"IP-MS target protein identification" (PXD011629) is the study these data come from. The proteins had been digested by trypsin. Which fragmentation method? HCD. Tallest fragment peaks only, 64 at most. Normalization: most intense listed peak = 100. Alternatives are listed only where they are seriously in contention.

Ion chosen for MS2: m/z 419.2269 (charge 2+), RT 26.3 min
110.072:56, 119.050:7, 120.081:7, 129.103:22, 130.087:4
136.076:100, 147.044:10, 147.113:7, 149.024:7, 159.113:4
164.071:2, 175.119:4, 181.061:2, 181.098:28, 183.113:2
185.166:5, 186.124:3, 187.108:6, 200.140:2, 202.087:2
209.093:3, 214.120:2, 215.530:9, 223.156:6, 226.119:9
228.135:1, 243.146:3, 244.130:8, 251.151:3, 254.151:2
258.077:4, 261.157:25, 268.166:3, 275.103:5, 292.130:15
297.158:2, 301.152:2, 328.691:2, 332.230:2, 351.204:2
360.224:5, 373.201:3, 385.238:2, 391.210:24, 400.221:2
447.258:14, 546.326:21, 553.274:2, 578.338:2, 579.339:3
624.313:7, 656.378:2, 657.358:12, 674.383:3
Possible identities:
- YQAQISK - 50%
Precursor neutral mass: 836.439 Da
Interpreted peaks: y1 147.11; y5 546.33; y6 674.38; b2 292.13; y1-H2O 129.10; y1-NH3 130.09; y6-H2O 656.38; y6-NH3 657.36; y6-H2O++ 328.69; b2-NH3 275.10; internal AQIS 400.22; imm Y 136.08